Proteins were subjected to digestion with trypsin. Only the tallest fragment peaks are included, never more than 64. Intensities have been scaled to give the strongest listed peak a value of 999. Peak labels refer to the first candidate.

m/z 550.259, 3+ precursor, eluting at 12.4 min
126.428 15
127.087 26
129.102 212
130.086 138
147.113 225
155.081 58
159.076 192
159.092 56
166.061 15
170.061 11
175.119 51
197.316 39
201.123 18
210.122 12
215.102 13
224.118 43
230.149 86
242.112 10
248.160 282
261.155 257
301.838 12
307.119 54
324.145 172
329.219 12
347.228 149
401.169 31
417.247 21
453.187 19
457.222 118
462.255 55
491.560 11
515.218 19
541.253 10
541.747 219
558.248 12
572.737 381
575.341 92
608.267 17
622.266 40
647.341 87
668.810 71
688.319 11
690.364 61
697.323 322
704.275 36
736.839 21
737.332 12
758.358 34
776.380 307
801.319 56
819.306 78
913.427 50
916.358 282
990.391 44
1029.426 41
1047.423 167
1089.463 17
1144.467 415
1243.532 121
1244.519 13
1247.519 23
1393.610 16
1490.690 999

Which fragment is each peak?
127.087	int(PG-CO)
129.102	y1-H2O
130.086	y1-NH3
147.113	y1
155.081	int(PG)
159.076	b2
201.123	int(VT)
215.102	int(DV)
230.149	y2-H2O
242.112	int(PGS)
248.160	y2
329.219	y3-H2O
347.228	y3
462.255	y4
515.218	int(RQDD)
558.248	int(PGSC[+57.0215]R)
575.341	y5
668.810	y11^2+
688.319	y12-H2O^2+
690.364	y6
697.323	y12^2+
736.839	y13-H2O^2+
737.332	y13-NH3^2+
1490.690	y13

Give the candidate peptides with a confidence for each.
GTPGSC[+57.0215]RQDDIDVTK
Chance of being right: 0.99
Other candidates: -